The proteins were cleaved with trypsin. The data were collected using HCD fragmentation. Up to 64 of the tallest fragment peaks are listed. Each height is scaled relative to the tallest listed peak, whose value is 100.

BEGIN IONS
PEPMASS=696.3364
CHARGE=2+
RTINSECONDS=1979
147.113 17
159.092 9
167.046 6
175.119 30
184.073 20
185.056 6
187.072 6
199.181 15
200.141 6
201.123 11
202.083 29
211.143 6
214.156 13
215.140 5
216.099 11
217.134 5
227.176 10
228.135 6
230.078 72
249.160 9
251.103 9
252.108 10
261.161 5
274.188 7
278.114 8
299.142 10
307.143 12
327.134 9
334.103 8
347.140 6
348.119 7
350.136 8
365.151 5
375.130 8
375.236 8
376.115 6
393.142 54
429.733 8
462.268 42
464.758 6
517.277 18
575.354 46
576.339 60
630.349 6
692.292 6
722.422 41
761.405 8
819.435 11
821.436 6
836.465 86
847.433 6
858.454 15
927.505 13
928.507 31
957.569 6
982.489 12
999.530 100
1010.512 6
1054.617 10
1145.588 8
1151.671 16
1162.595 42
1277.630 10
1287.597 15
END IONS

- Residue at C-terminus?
  Residue: arginine (R).

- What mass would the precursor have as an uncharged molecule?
  1390.658 Da, obtained as 2 × (m/z − 1.00728).

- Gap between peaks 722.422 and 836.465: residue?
  A difference of 114.043 is observed; it matches asparagine (N), residue mass 114.043.

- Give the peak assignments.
  175.119 (y1 +R); 274.188 (y2 +V); 375.236 (y3 +T); 462.268 (y4 +S); 575.354 (y5 +L); 722.422 (y6 +F); 836.465 (y7 +N); 999.530 (y8 +Y); 1162.595 (y9 +Y); 1277.630 (y10 +D); 230.078 (b2 +ND); 393.142 (b3 +Y); 819.435 (y7-NH3); 375.130 (b3-H2O); 376.115 (b3-NH3); 202.083 (a2); 365.151 (a3); 201.123 (internal-LS); 261.161 (internal-FL); 278.114 (internal-YN); 299.142 (internal-YY-CO); 327.134 (internal-YY)

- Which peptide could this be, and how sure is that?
  NDYYNFLSTVR (confident, 99%)

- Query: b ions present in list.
  b2 and b3.

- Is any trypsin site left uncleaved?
  Missed cleavages: none.

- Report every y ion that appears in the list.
  y1, y2, y3, y4, y5, y6, y7, y8, y9 and y10.

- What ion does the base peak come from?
  What appears at m/z 999.530 is y8, namely the last 8 residues (YNFLSTVR), charge 1+.